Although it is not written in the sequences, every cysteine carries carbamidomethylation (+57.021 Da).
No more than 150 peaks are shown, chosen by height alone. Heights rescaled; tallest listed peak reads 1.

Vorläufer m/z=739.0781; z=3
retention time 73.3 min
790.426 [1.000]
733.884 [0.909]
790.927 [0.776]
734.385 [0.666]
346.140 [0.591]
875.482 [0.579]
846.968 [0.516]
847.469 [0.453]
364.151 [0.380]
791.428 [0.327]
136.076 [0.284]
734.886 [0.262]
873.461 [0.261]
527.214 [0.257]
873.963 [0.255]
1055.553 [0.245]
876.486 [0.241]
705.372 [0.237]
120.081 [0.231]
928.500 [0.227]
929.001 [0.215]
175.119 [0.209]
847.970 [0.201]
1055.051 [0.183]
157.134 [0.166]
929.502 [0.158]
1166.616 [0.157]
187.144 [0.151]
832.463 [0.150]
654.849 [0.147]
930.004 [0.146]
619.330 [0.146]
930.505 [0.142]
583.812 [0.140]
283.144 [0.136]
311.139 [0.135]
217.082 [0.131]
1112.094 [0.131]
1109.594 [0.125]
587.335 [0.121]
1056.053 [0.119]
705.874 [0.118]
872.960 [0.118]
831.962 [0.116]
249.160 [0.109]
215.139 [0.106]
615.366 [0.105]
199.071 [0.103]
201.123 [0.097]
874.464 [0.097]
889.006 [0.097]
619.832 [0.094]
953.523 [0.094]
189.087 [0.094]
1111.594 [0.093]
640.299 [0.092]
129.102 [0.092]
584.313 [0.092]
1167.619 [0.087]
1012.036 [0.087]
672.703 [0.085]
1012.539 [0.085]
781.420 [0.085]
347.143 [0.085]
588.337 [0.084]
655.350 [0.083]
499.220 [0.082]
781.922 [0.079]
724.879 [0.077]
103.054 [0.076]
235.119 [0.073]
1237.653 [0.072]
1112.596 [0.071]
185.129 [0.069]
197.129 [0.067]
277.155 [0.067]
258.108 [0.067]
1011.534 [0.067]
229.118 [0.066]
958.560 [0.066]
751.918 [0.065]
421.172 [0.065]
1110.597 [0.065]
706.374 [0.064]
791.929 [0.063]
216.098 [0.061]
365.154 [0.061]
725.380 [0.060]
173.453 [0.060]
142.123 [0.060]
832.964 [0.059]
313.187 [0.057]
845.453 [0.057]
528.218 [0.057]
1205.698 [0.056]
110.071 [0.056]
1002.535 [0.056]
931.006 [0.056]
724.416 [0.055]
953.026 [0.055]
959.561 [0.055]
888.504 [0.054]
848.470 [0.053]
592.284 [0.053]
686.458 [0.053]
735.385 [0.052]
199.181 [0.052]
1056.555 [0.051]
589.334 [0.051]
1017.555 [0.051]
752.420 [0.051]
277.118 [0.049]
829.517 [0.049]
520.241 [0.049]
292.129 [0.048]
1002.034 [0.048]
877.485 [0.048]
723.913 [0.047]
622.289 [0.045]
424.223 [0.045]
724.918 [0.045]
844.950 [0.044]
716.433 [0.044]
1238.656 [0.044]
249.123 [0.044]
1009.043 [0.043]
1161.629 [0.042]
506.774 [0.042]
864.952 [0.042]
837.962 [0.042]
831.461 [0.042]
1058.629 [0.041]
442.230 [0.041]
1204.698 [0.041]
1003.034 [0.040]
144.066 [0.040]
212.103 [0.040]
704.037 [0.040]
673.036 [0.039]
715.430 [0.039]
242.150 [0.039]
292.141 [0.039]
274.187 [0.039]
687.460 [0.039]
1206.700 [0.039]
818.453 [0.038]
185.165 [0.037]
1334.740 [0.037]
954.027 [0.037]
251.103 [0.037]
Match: ALQELSQLEFVELKPAMIR
Posterior probability: 90%
Modifications: none | Theoretical neutral mass: 2214.2082 Da | Error: +1.9 ppm | Intensity explained: 6% | Taxon: Sulfurospirillum multivorans
What each peak is: immonium F (120.081); a2+ (157.134); y1+ (175.119); b2+ (185.129); b3+ (313.187); b4-H2O+ (424.223); b4+ (442.230); y5+ (587.335); y5+ iso1 (588.337); y6+ (715.430)

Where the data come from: The study's record names Sulfurospirillum multivorans and Sulfurospirillum cavolei NBRC 109482. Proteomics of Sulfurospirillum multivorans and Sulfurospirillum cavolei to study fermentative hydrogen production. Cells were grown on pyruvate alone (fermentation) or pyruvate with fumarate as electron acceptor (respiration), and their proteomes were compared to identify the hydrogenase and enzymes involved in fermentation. Conditions of this sample: material: cells; extract: crude extract, short SDS gel cleanup. The digest was prepared with trypsin. Note that the data were acquired on Orbitrap Fusion with HCD fragmentation.